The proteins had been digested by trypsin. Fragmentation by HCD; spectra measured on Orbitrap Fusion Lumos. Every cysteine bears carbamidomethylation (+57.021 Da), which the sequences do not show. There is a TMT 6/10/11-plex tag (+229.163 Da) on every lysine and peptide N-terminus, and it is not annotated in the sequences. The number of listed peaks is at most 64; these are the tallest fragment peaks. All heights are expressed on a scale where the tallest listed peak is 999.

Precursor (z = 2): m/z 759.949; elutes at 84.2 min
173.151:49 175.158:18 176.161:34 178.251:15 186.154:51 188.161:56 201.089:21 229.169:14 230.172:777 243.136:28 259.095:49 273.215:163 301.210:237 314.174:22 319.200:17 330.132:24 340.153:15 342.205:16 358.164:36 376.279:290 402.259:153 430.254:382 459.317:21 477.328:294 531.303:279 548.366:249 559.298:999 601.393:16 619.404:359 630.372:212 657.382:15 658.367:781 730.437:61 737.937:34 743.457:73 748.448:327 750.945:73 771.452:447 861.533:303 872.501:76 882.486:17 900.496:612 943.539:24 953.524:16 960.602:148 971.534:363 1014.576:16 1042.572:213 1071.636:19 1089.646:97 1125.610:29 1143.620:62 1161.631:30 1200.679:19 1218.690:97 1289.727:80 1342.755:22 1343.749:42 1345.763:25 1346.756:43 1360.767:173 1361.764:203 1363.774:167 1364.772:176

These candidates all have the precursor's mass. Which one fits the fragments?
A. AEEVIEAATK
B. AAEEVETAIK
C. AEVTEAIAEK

The answer is A. Tally of matched b and y ions: 18 for A, 4 for B and 9 for C.

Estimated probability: 99%
Fragment annotation: 201.089: int(EA); 230.172: whole tag; 243.136: int(IE); 259.095: int(EE); 273.215: a1; 301.210: b1; 314.174: int(IEA); 340.153: int(EEV-H2O); 342.205: int(EVI); 358.164: int(EEV); 376.279: y1; 402.259: a2; 430.254: b2; 459.317: y2-H2O; 477.328: y2; 531.303: a3; 548.366: y3; 559.298: b3; 601.393: y4-H2O; 619.404: y4; 630.372: a4; 658.367: b4; 730.437: y5-H2O; 743.457: a5; 748.448: y5; 750.945: prec-H2O++; 771.452: b5; 861.533: y6; 872.501: a6; 882.486: b6-H2O; 900.496: b6; 943.539: a7; 953.524: b7-H2O; 960.602: y7; 971.534: b7; 1014.576: a8; 1042.572: b8; 1071.636: y8-H2O; 1089.646: y8; 1125.610: b9-H2O; 1143.620: b9; 1200.679: y9-H2O; 1218.690: y9